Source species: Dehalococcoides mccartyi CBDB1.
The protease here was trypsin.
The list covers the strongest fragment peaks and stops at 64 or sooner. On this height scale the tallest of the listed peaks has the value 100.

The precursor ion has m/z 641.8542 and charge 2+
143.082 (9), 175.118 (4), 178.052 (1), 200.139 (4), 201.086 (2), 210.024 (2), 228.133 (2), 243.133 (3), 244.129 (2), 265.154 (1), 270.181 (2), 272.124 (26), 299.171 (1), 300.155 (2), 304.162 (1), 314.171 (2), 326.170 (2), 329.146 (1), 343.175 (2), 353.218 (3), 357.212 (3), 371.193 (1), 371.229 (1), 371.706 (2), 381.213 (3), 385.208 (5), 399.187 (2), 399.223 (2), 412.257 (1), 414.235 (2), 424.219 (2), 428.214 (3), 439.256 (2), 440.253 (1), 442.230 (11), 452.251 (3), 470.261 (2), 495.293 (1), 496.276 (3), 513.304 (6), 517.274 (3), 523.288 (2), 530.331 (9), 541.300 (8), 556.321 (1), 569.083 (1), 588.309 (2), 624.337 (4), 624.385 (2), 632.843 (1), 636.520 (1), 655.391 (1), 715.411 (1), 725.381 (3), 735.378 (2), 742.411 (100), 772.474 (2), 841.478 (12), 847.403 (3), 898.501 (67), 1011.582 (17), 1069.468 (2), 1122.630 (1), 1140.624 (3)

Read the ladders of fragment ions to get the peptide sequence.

Converting the precursor at m/z 641.8542 (2+) to neutral mass gives 1281.694 Da.

y series, read from the C-terminus, beginning at water plus a proton (19.018):
y1 175.118: +156.100 = R
y2 304.162: +129.044 = E
y4 530.331: +226.169 = possibly L/I + L/I
y6 742.411: +212.080 = a gap consistent with D + P
y7 841.478: +99.067 = V
y8 898.501: +57.023 = G
y9 1011.582: +113.081 = L/I
y10 1140.624: +129.042 = E
Remaining mass between the last y ion and MH+: 142.08 = possibly A + A

Reading the b ions from the N-terminus, with a proton (1.007) as the start:
b2 143.082: +142.075 = possibly A + A
b3 272.124: +129.042 = E
b4 385.208: +113.084 = L/I
b5 442.230: +57.022 = G
b6 541.300: +99.070 = V

So far the sequence reads {142.075}ELGV{212.080}{226.169}ER, with masses in place of the unread parts. I and L are not distinguished.

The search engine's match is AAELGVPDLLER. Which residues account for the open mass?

- AA: calculated 142.074, observed 142.075
- PD: calculated 212.080, observed 212.080
- LL: calculated 226.168, observed 226.169
Total: 1281.693 Da calculated, 1281.694 Da from the precursor.

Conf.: firm, 99%
Ions assigned:
143.082,b2+
175.118,y1+
201.086,int(AE)
243.133,int(EL)
244.129,a3+
270.181,int(LGV)
272.124,b3+
300.155,int(ELG)
304.162,y2+
314.171,int(AEL)
326.170,int(PDL)
357.212,a4+
371.193,int(AELG)
371.706,y6++
385.208,b4+
399.223,int(ELGV)
414.235,a5+
424.219,b5-H2O+
439.256,int(PDLL)
442.230,b5+
513.304,y4-NH3+
523.288,b6-H2O+
530.331,y4+
541.300,b6+
632.843,parent-H2O++
725.381,y6-NH3+
742.411,y6+
841.478,y7+
898.501,y8+
1011.582,y9+
1140.624,y10+